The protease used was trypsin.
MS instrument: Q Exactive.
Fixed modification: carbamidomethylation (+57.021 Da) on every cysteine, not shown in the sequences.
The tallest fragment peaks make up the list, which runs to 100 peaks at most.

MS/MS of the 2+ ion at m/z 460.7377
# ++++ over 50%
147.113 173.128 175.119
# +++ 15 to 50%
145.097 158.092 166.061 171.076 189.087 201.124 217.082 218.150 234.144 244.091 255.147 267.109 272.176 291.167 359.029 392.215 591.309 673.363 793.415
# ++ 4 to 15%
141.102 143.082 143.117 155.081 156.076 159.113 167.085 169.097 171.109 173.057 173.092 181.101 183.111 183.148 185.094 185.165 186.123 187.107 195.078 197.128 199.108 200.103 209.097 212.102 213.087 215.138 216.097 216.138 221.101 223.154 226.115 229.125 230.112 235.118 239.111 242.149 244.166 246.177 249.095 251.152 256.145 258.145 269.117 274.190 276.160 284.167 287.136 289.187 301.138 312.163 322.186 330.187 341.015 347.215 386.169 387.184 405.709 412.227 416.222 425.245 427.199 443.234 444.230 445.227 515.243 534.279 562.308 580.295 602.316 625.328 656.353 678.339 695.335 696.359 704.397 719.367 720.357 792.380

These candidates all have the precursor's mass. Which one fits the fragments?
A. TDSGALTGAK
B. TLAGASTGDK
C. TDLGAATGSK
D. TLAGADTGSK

C. How many b and y ions match? 4 for A, 3 for B, 9 for C and 5 for D.

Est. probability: 99%
Fragment matches: 147.113 -> y1 | 234.144 -> y2 | 291.167 -> y3 | 392.215 -> y4 | 534.279 -> y6 | 591.309 -> y7 | 704.397 -> y8 | 217.082 -> b2 | 387.184 -> b4 | 216.138 -> y2-H2O | 189.087 -> a2